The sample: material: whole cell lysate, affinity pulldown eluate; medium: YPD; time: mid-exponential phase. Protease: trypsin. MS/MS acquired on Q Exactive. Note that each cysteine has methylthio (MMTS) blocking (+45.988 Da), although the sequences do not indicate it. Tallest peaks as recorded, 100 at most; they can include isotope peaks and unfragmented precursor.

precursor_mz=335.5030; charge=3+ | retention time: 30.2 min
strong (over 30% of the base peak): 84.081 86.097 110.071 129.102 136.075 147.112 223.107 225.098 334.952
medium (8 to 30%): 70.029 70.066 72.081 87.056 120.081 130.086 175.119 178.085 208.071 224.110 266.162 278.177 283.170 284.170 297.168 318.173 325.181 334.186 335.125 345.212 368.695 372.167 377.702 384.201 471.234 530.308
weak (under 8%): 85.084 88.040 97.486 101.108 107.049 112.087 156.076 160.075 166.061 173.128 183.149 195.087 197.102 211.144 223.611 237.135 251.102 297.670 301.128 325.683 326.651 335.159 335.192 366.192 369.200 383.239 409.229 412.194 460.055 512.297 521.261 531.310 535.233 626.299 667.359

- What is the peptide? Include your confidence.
  * SYSHFVHK [very strong]

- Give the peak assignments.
  147.11 [y1], 284.17 [y2], 383.24 [y3], 530.31 [y4], 667.36 [y5], 377.70 [y6++], 251.10 [b2], 129.10 [y1-H2O], 130.09 [y1-NH3], 266.16 [y2-H2O], 512.30 [y4-H2O], 368.70 [y6-H2O++], 223.11 [a2], 372.17 [internal SHF], 384.20 [internal HFV], 471.23 [internal SHFV], 521.26 [internal HFVH], 72.08 [Imm-V], 84.08 [Imm-K-NH3], 101.11 [Imm-K], 110.07 [Imm-H], 120.08 [Imm-F], 136.08 [Imm-Y], 85.08 [Imm-K-NH3 13C], 224.11 [a2 13C], 369.20 [y6-H2O++ 13C], 531.31 [y4 13C]

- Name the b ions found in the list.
  b2.

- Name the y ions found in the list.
  y1, y2, y3, y4, y5 and y6.

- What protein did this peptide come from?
  Antiviral protein SKI8 (SKI8, Q02793), residues 55 to 62.

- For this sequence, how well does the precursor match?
  The expected m/z is 335.5031, making the error -0.4 ppm.